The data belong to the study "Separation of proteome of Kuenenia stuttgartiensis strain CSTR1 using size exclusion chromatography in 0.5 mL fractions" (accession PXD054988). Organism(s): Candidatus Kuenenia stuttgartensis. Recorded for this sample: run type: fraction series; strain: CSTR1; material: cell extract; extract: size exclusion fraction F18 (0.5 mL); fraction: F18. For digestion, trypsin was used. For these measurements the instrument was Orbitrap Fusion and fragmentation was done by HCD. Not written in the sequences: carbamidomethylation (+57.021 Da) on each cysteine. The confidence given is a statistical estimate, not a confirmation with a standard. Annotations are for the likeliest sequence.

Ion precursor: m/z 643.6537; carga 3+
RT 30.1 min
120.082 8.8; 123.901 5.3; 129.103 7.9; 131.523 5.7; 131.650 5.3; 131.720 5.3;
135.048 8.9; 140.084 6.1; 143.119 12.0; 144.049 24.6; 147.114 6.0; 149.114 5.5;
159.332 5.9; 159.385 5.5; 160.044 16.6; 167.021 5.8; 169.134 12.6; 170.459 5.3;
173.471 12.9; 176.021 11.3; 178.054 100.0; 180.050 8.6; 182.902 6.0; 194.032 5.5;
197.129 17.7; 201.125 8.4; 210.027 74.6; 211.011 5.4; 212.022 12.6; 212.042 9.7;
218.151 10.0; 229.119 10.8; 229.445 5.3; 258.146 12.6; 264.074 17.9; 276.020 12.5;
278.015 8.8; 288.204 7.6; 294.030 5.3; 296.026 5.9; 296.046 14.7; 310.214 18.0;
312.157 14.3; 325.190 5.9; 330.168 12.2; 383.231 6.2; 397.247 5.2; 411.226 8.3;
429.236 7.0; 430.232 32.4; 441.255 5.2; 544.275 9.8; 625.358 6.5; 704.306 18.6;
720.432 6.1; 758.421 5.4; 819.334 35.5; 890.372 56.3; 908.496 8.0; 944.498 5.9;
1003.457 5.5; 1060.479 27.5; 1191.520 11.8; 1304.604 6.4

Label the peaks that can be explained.
147.114 → y1
218.151 → y2
430.232 → y4
544.275 → y5
704.306 → y6
819.334 → y7
890.372 → y8
1003.457 → y9
1060.479 → y10
1191.520 → y11
1304.604 → y12
229.119 → b2
330.168 → b3
429.236 → b4
625.358 → b6
129.103 → y1-H2O
312.157 → b3-H2O
411.226 → b4-H2O
720.432 → b7-H2O
908.496 → b9-H2O
201.125 → a2
310.214 → int(PVL)
397.247 → int(TVPV)
441.255 → int(PVLM)

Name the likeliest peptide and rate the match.
LDTVPVLMGIADCNPDAK
Assignment confidence: almost certain

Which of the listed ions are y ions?
y1, y2, y4, y5, y6, y7, y8, y9, y10, y11 and y12.

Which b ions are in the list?
b2, b3, b4 and b6.